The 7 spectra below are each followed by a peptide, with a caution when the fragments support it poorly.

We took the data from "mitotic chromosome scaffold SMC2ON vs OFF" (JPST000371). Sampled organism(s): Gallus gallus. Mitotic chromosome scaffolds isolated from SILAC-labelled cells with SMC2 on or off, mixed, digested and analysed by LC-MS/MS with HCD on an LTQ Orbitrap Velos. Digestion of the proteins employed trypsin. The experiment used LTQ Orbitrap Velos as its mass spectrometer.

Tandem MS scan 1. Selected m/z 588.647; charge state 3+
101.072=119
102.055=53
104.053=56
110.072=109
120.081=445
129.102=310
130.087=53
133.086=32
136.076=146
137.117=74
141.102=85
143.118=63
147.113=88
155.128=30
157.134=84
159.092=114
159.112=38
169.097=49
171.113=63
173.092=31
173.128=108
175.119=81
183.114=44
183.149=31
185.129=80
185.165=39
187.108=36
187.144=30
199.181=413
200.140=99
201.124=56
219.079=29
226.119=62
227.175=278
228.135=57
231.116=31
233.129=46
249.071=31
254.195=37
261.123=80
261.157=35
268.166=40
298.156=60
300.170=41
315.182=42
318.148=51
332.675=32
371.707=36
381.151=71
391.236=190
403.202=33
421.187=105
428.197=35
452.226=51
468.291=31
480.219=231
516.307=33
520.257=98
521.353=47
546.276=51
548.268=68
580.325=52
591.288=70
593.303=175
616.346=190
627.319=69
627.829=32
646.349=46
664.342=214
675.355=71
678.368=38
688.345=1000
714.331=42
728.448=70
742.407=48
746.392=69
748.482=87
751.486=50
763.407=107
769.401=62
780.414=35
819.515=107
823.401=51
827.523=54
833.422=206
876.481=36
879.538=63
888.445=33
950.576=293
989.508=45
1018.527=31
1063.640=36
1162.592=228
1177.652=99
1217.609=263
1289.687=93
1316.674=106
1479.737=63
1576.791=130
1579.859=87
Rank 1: LLSMVMVTTVPAVC(cam)NK with an M+1 precursor (confidence 99%)
PTMs: carbamidomethylation on C14; Cleavages seen: 10 of 15; Protein: URB1 ribosome biosis homolog (URB1, A0A8V0Y8Q5); Location: 420-435; Protein's organism: Gallus gallus; Neutral mass: 1762.919 Da (M+1 peak); Residues whose order the peaks leave open: S3-M6, T9-V10
Peak annotations: 147.113: y1 +K, 261.157: y2 +N, 421.187: y3 +C(cam), 520.257: y4 +V, 591.288: y5 +A, 688.345: y6 +P, 888.445: y8 +TV, 989.508: y9 +T, 227.175: b2 +LL, 675.355: b6, 129.102: y1-H2O, 130.087: y1-NH3, 199.181: a2, 268.166: int. VPA, 318.148: int. SMV, 428.197: int. PAVC(cam), 104.053: imm M

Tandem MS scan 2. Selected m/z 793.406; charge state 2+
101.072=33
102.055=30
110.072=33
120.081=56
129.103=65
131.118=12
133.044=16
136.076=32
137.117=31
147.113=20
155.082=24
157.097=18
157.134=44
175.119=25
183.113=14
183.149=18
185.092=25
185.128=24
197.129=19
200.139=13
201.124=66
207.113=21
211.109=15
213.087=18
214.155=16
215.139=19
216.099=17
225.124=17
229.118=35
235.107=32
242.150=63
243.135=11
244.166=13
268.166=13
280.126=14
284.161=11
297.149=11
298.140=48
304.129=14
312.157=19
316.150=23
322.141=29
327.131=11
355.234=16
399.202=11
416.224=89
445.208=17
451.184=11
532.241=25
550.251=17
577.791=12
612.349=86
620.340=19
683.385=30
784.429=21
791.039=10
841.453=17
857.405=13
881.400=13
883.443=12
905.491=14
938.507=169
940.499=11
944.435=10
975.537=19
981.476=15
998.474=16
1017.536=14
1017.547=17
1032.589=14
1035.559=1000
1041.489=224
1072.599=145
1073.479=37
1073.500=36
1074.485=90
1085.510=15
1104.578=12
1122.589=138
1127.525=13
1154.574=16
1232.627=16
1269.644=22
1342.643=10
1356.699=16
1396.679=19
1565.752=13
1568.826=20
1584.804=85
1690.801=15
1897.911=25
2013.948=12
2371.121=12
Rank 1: EVSFSPPGTAPVPSGR with an M+1 precursor (confidence 99%)
PTMs: none; Cleavages seen: 11 of 15; Neutral mass: 1584.797 Da (M+1 peak); Residues whose order the peaks leave open: E1-V2, P11-V12, P13-G15
Peak annotations: 175.119: y1 +R, 416.224: y4 +PSG, 612.349: y6 +PV, 683.385: y7 +A, 784.429: y8 +T, 841.453: y9 +G, 938.507: y10 +P, 1035.559: y11 +P, 1122.589: y12 +S, 1356.699: y14 +SF, 229.118: b2 +EV, 316.150: b3 +S, 550.251: b5 +FS, 399.202: y4-NH3, 1017.547: y11-H2O, 1104.578: y12-H2O, 211.109: b2-H2O, 298.140: b3-H2O, 445.208: b4-H2O, 532.241: b5-H2O, 102.055: a1, 201.124: a2, 1584.804: p, 155.082: int. PG, 157.097: int. SP-CO, 185.092: int. SP, 197.129: int. PV, 207.113: int. SF-CO, 235.107: int. SF, 268.166: int. APV, 284.161: int. VPS, 304.129: int. SFS-H2O, 322.141: int. SFS, 120.081: imm F

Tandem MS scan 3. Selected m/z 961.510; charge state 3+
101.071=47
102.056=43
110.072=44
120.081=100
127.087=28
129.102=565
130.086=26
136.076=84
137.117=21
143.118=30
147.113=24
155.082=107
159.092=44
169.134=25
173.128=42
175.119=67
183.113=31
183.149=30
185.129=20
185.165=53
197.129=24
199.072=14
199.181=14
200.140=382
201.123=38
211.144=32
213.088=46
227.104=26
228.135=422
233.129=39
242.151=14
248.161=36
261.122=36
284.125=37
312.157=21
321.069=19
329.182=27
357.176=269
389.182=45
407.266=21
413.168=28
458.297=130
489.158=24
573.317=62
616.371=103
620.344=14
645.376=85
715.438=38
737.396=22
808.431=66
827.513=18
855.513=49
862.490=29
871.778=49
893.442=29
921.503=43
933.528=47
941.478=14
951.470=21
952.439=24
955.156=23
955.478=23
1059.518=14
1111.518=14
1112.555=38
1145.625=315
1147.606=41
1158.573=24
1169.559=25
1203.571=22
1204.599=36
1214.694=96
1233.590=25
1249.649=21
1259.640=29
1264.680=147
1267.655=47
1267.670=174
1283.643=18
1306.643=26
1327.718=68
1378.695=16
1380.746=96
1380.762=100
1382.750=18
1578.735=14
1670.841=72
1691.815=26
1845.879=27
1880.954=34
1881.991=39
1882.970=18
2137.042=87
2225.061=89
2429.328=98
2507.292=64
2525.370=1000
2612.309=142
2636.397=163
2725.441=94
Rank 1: GPLPLSSQHRGDADQATNILASFGLSAR with an M+3 precursor (confidence 30%)
Neutral mass: 2881.508 Da (M+3 peak)
Peak annotations: 175.119: y1 +R, 737.396: y7, 808.431: y8 +A, 921.503: y9 +L, 2612.309: y25, 1306.643: y25(2+), 2725.441: y26 +L, 155.082: b2 +GP, 1845.879: b18, 127.087: a2, 101.071: imm Q, 110.072: imm H, 120.081: imm F

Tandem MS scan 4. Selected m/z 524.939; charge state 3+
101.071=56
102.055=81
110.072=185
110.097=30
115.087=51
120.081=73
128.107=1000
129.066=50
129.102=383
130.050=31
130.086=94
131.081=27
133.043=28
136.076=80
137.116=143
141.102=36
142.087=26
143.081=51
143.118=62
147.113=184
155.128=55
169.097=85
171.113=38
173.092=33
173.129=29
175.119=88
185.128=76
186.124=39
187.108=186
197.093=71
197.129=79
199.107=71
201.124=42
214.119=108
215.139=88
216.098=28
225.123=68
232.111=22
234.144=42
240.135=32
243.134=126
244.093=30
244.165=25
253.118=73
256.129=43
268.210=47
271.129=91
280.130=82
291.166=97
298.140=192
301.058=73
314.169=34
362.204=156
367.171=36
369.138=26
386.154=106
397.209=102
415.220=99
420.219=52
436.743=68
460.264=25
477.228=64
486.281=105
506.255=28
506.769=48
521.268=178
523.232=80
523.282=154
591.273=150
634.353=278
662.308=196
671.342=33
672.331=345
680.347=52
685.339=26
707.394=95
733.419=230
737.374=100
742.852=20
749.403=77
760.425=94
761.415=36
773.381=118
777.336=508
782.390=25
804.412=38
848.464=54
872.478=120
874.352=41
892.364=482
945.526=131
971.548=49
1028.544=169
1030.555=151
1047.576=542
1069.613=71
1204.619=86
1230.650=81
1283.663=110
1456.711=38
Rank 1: VNEC(cam)VVGTAHANR(+10)K(+8) (confidence 55%)
Neutral mass: 1571.795 Da
Peak annotations: 155.128: y1 +K(+8), 872.478: y8, 436.743: y8(2+), 971.548: y9 +V, 486.281: y9(2+), 1230.650: y11 +C(cam)V, 680.347: y12(2+) +E, 737.374: y13(2+) +N, 214.119: b2 +VN, 137.116: y1-H2O, 671.342: y12-H2O(2+), 1456.711: y13-NH3, 197.093: b2-NH3, 186.124: a2, 102.055: imm E, 110.072: imm H, 133.043: imm C(cam)

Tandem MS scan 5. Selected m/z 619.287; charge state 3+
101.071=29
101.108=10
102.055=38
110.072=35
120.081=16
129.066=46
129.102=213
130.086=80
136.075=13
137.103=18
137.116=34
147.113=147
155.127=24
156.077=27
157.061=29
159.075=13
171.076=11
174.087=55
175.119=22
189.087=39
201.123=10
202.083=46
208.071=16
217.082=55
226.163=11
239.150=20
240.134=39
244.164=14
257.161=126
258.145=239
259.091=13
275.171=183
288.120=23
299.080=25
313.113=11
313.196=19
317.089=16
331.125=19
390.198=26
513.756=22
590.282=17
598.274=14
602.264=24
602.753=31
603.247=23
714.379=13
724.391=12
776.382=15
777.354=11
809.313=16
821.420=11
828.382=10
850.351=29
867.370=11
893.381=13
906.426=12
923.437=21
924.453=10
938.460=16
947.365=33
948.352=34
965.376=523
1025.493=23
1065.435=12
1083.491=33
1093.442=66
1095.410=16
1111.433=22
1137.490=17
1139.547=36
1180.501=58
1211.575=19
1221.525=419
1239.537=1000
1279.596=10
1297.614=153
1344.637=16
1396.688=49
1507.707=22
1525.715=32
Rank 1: NSEEVSANSSHNSSLSAK(+8) (confidence 90%)
PTMs: a heavy SILAC label on K18; Cleavages seen: 12 of 17; Neutral mass: 1854.839 Da; Residues whose order the peaks leave open: N1-S2, S6-A7, S10-H11, N12-S13, S14-L15
Peak annotations: 155.127: y1 +K(+8), 226.163: y2 +A, 313.196: y3 +S, 257.161: y5(2+) +SL, 714.379: y7 +NS, 938.460: y9 +SH, 1025.493: y10 +S, 1139.547: y11 +N, 1297.614: y13 +SA, 1396.688: y14 +V, 1525.715: y15 +E, 202.083: b2 +NS, 331.125: b3 +E, 137.116: y1-H2O, 1279.596: y13-H2O, 1507.707: y15-H2O, 313.113: b3-H2O, 174.087: a2, 102.055: imm E, 110.072: imm H

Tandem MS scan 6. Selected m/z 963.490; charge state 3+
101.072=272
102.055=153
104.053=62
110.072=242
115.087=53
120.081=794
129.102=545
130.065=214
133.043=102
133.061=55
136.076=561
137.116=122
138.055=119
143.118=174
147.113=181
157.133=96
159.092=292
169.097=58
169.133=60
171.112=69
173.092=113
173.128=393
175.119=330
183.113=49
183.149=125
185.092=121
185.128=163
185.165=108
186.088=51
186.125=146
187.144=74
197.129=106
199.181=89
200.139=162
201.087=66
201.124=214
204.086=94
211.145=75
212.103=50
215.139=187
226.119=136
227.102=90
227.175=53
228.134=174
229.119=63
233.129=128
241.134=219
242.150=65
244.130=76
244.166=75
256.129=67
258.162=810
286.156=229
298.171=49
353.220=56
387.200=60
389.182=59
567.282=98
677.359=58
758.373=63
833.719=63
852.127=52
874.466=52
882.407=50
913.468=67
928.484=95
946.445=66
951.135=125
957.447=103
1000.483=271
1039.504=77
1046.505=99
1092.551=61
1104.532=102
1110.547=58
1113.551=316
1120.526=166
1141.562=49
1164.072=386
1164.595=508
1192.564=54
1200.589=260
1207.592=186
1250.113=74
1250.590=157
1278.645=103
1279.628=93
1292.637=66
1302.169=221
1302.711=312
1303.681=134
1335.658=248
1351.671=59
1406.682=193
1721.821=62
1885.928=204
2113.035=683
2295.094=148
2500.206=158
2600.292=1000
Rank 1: WVTTATLLDYDTVAGADKFGNIC(cam)VVR with an M+3 precursor (confidence 75%)
Neutral mass: 2887.448 Da (M+3 peak)
Peak annotations: 175.119: y1 +R, 1278.645: y11, 1335.658: y12 +G, 1721.821: y16, 1000.483: y18(2+) +DY, 2113.035: y19 +L, 1113.551: y20(2+) +L, 1164.072: y21(2+) +T, 1250.113: y23(2+) +TA, 2600.292: y24 +T, 286.156: b2 +WV, 387.200: b3 +T, 1164.595: b10, 1279.628: b11 +D, 1120.526: b21(2+), 1104.532: y20-H2O(2+), 258.162: a2, 143.118: int. VA-CO, 171.112: int. VA, 173.092: int. TA, 173.128: int. VT-CO, 183.113: int. VT-H2O, 187.144: int. TL-CO, 197.129: int. TL-H2O, 199.181: int. LL-CO, 200.139: int. NI-CO, 201.124: int. VT, 215.139: int. TL, 227.175: int. LL, 228.134: int. NI, 229.119: int. LD, 244.130: int. DK, 120.081: imm F, 133.043: imm C(cam), 136.076: imm Y, 159.092: imm W

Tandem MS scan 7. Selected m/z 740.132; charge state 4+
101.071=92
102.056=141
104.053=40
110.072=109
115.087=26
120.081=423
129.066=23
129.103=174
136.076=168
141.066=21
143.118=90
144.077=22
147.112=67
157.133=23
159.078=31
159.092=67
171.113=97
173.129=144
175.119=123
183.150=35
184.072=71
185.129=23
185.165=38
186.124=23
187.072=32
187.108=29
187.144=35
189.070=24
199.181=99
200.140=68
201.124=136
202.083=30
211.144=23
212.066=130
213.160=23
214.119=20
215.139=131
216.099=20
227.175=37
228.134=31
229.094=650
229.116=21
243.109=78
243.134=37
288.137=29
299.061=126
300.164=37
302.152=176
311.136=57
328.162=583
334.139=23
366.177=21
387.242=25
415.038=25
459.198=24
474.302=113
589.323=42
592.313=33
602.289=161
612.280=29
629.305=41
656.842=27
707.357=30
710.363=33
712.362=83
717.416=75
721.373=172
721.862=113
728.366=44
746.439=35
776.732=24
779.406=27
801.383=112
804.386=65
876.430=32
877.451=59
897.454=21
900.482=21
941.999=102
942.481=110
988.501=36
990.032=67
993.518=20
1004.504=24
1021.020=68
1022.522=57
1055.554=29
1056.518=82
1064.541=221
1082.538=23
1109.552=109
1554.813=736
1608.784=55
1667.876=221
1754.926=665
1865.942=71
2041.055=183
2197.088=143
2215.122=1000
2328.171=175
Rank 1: NNVMGLISSGTQSILEEESHIKDVLSR with an M+1 precursor (confidence 99%)
PTMs: none; Cleavages seen: 18 of 26; Protein: Exportin-5 (XPO5, F1NBL6); Location: 92-118; Protein's organism: Gallus gallus; Neutral mass: 2956.499 Da (M+1 peak); Residues whose order the peaks leave open: G5-L6, G10-T11, E18-I21, V24-S26
Peak annotations: 175.119: y1 +R, 474.302: y4 +VLS, 589.323: y5 +D, 717.416: y6 +K, 592.313: y10(2+), 656.842: y11(2+) +E, 721.373: y12(2+) +E, 1554.813: y13 +L, 1667.876: y14 +I, 1754.926: y15 +S, 941.999: y16(2+) +Q, 2041.055: y18 +GT, 1021.020: y18(2+), 1064.541: y19(2+) +S, 2215.122: y20 +S, 2328.171: y21 +I, 776.732: y21(3+), 229.094: b2 +NN, 328.162: b3 +V, 459.198: b4 +M, 629.305: b6 +GL, 712.362: y12-H2O(2+), 1865.942: y16-NH3, 1055.554: y19-H2O(2+), 2197.088: y20-H2O, 212.066: b2-NH3, 311.136: b3-NH3, 612.280: b6-NH3, 1056.518: b11-H2O, 300.164: a3, 143.118: int. GL-CO, 171.113: int. GL, 173.129: int. IS-CO, 185.165: int. VL-CO, 186.124: int. NV-CO, 189.070: int. MG, 199.181: int. LI-CO, 201.124: int. IS, 213.160: int. VL, 214.119: int. NV, 215.139: int. LE-CO, 216.099: int. QS, 227.175: int. LI, 243.134: int. LE, 288.137: int. VMG, 302.152: int. MGL, 101.071: imm Q, 102.056: imm E, 104.053: imm M, 110.072: imm H